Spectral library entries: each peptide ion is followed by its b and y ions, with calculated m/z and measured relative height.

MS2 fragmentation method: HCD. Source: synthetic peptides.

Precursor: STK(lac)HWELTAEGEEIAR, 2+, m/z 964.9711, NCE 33
175.1190(21)[y1] 246.1561(3)[y2] 359.2401(7)[y3] 389.2031(11)[b3] 488.2827(9)[y4] 526.2620(42)[b4]
674.3468(24)[y6] 712.3413(17)[b5] 770.8732(28)[y13++] 803.3893(12)[y7] 841.3839(22)[b6] 842.3967(5)[b14++]
870.9312(7)[y14++] 874.4265(24)[y8] 954.4680(10)[b7] 975.4742(42)[y9] 1055.5156(3)[b8] 1088.5582(43)[y10]
1126.5527(3)[b9] 1217.6008(75)[y11] 1255.5953(4)[b10] 1403.6802(100)[y12] 1540.7390(19)[y13] 1740.8551(2)[y14]

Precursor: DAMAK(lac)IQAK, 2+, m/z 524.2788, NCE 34
147.1128(14)[y1] 187.0713(37)[b2] 218.1499(16)[y2] 318.1118(18)[b3] 330.2080(4)[y5++] 346.2085(22)[y3]
365.7265(5)[y6++] 389.1489(5)[b4] 431.2468(9)[y7++] 459.2926(39)[y4] 589.2650(3)[b5] 659.4086(53)[y5]
730.4457(100)[y6] 861.4863(35)[y7]

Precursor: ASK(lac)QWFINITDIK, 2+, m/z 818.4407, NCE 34
147.1128(42)[y1] 159.0764(7)[b2] 260.1969(51)[y2] 359.1925(38)[b3] 375.2238(20)[y3] 476.2715(73)[y4]
487.2511(16)[b4] 589.3555(22)[y5] 673.3304(18)[b5] 703.3985(73)[y6] 745.3879(4)[b12++] 816.4825(60)[y7]
820.3988(7)[b6] 963.5510(76)[y8] 1149.6302(100)[y9] 1261.6576(24)[b10] 1277.6888(27)[y10]

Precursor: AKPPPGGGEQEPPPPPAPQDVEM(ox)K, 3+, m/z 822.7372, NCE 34
147.1128(42)[y1] 200.1394(35)[b2] 212.0990(9)[y3++] 246.1525(22)[b5++] 394.2449(22)[b4] 431.7024(10)[y7++]
522.2592(15)[y4] 564.2737(58)[y10++] 573.2829(14)[b12++] 612.8001(72)[y11++] 621.8093(22)[b13++] 661.3265(57)[y12++]
709.8528(51)[y13++] 862.3975(34)[y7] 933.4346(17)[y8] 1030.4874(82)[y9] 1048.5059(100)[b11] 1127.5402(100)[y10]
1145.5586(13)[b12] 1224.5929(77)[y11]

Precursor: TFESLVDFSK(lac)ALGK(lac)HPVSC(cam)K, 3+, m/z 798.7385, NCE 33
147.1128(26)[y1] 249.1234(100)[b2] 307.1435(14)[y2] 378.1660(22)[b3] 465.1980(11)[b4] 578.2820(7)[b5]
734.3719(9)[b13++] 984.4931(16)[y8]

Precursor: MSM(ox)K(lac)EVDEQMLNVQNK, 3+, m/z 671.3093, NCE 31
131.0815(1)[y2++] 147.1128(23)[y1] 195.1108(1)[y3++] 219.0798(6)[b2] 261.1557(60)[y2] 283.6193(1)[b4++]
348.1406(19)[b5++] 358.2085(2)[y6++] 366.1152(9)[b3] 389.2143(30)[y3] 397.6748(8)[b6++] 423.7287(7)[y7++]
455.1883(15)[b7++] 488.2827(43)[y4] 519.7095(9)[b8++] 566.2313(28)[b4] 583.7388(14)[b9++] 602.3256(89)[y5]
649.2591(7)[b10++] 659.3270(1)[y11++] 695.2739(73)[b5] 715.4097(100)[y6] 794.3423(45)[b6] 846.4502(52)[y7]
876.3860(1)[b14++] 909.3692(33)[b7] 974.5088(16)[y8] 1038.4119(8)[b8] 1103.5514(6)[y9] 1166.4705(19)[b9]
1218.5784(1)[y10] 1297.5109(7)[b10] 1317.6467(2)[y11]

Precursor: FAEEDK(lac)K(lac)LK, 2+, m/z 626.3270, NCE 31
147.1128(40)[y1] 219.1128(100)[b2] 260.1969(24)[y2] 330.7182(1)[y4++] 348.1554(18)[b3] 388.2316(4)[y5++]
452.7529(1)[y6++] 460.3130(35)[y3] 477.1980(3)[b4] 517.2742(3)[y7++] 552.7928(4)[y8++] 592.2249(1)[b5]
660.4291(27)[y4] 775.4560(39)[y5] 904.4986(57)[y6] 1033.5411(91)[y7] 1104.5782(46)[y8]

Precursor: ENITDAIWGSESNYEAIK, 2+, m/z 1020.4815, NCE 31
147.1128(17)[y1] 244.0928(59)[b2] 260.1969(7)[y2] 331.2340(17)[y3] 357.1768(20)[b3] 458.2245(11)[b4]
460.2766(17)[y4] 549.2591(2)[y10++] 573.2515(10)[b5] 623.3399(11)[y5] 644.2886(46)[b6] 737.3828(8)[y6]
757.3727(24)[b7] 824.4149(17)[y7] 842.3967(1)[y15++] 943.4520(8)[b8] 953.4575(10)[y8] 1000.4734(4)[b9]
1040.4895(19)[y9] 1087.5055(1)[b10] 1097.5110(78)[y10] 1283.5902(100)[y11] 1396.6743(22)[y12] 1467.7114(9)[y13]
1580.6864(1)[b14] 1582.7384(7)[y14] 1683.7860(8)[y15] 1796.8701(1)[y16] 1893.8501(1)[b17]

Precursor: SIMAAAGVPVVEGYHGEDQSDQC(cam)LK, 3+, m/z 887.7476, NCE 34
147.1128(65)[y1] 201.1234(81)[b2] 260.1969(22)[y2] 332.1602(32)[y5++] 332.1638(32)[b3] 403.2010(24)[b4]
420.2275(16)[y3] 548.2861(15)[y4] 750.3451(16)[y6] 882.8783(16)[y15++] 980.9389(100)[y17++] 993.4306(17)[y8]
1165.5396(15)[y22++] 1179.4946(51)[y10] 1316.5536(21)[y11] 1479.6169(14)[y12] 1536.6383(22)[y13] 1960.8705(13)[y17]

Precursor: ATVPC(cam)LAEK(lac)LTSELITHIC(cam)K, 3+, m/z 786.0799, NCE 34
147.1128(34)[y1] 173.0921(67)[b2] 272.1605(6)[b3] 521.7655(36)[b9++] 529.2439(8)[b5] 658.3341(9)[y5]
842.4077(16)[b8] 1042.5238(20)[b9] 1043.0396(6)[y17++] 1100.5769(100)[y9]